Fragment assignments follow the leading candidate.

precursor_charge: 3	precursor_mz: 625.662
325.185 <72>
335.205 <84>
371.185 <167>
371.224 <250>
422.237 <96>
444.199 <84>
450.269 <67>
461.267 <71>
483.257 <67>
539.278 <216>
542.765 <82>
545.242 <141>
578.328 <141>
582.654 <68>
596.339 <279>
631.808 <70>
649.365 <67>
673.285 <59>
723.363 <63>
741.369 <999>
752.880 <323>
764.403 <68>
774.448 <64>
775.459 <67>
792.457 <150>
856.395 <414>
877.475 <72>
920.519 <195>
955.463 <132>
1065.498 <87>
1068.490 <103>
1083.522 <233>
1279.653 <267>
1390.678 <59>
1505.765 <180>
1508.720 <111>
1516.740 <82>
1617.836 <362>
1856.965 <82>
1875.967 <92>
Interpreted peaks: 741.369 -> y(6), 856.395 -> y(7), 1617.836 -> y(14), 752.880 -> y(13)²⁺, 596.339 -> b(5), 1279.653 -> y(11), 371.224 -> b(3), 1083.522 -> y(9), 539.278 -> internal PVQVD, 920.519 -> b(8), 371.185 -> y(6)²⁺, 792.457 -> b(7), 578.328 -> b(5)-H2O, 545.242 -> y(4), 955.463 -> y(8), 422.237 -> internal PQPV, 1065.498 -> y(9)-H2O, 444.199 -> y(3), 325.185 -> internal QPV, 631.808 -> y(11)-NH3²⁺, 450.269 -> b(4)-H2O, 649.365 -> internal PQPVQV, 774.448 -> b(7)-H2O, 723.363 -> y(6)-H2O, 1390.678 -> y(12)-NH3
Putative peptide: EKLPQPVQVDPVTHC(cam)K
Match confidence: 99%
Molecular formula: C82H135N23O25S; Explained intensity: 80%; Cleavages seen: 9 of 15; Source protein: Integrin beta-1 (Itgb1, P09055); Position in protein: 677-692; Measured neutral mass: 1873.964 Da; Order not fixed by the main ion series: E1-K2, P4-Q5, P6-V7, P11-V12, H14-K16

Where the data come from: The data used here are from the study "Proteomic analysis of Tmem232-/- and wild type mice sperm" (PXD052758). Sample organism: Mus musculus. The proteins were cleaved with trypsin. Mass spectrometer: timsTOF Pro. Peaks come from MaxQuant's processed lists, in which most multiply charged fragments are given as 1+.